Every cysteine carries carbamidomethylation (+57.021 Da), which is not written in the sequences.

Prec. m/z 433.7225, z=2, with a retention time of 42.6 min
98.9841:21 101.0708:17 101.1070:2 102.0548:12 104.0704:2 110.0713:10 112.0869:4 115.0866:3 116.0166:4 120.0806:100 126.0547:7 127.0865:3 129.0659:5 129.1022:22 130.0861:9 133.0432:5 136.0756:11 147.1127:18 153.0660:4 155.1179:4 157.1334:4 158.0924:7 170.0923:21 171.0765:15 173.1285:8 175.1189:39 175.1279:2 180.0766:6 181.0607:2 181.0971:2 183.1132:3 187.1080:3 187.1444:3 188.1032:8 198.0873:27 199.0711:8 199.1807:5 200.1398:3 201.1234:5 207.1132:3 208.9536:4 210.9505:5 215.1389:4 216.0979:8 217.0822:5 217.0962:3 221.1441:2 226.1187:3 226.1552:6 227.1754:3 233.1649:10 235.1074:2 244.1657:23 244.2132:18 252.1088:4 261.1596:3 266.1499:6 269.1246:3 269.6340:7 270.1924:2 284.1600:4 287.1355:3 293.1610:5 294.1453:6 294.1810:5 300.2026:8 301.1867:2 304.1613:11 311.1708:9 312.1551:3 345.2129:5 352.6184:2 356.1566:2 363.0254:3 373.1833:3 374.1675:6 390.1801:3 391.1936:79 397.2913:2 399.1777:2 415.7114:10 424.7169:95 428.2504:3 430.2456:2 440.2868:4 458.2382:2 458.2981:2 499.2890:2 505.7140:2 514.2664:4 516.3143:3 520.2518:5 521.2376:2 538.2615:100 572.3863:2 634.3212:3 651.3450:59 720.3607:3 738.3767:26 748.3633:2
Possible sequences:
* QSLFSER | 99%
Modifications: none | Formula: C37H59N11O13 | Calculated mass: 865.4294 Da | Precursor mass error: +1.2 ppm | Cleavages seen: 6 of 6 | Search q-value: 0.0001 | Protein: Ras guanine nucleotide exchange factor, putative (EHI_070760, C4M5T3)
Labelled peaks:
ion	m/z
y1	175.12
y2	304.16
y3	391.19
y4	538.26
y4^2+	269.63
y5	651.35
y6	738.38
b2	216.10
y1-NH3	158.09
y2-NH3	287.14
y3-H2O	373.18
y3-NH3	374.17
y4-H2O	520.25
y4-NH3	521.24
y5-NH3	634.32
y6-H2O	720.36
b2-H2O	198.09
b2-NH3	199.07
b3-H2O	311.17
b3-NH3	312.16
b4-H2O	458.24
a1	101.07
a2	188.10
a3	301.19
precursor-H2O^2+	424.72
int(SL-CO)	173.13
int(SL-H2O)	183.11
int(SL)	201.12
int(FS-CO)	207.11
int(SE)	217.08
int(FS-H2O)	217.10
int(LF-CO)	233.16
int(FS)	235.11
int(LF)	261.16
immonium E	102.05
immonium R-NH3	112.09
immonium F	120.08

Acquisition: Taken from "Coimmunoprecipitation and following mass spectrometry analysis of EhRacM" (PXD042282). Sample source (organism): Entamoeba histolytica HM-1:IMSS. Conditions of this sample: strain: HM-1:IMSS; material: trophozoites; genotype: empty vector (pEhEx-HA mock); treatment: DSP crosslinking; medium: BIS medium; extract: anti-HA co-immunoprecipitation eluate. Protein digestion was performed with trypsin. For these measurements the instrument was Orbitrap Fusion Lumos.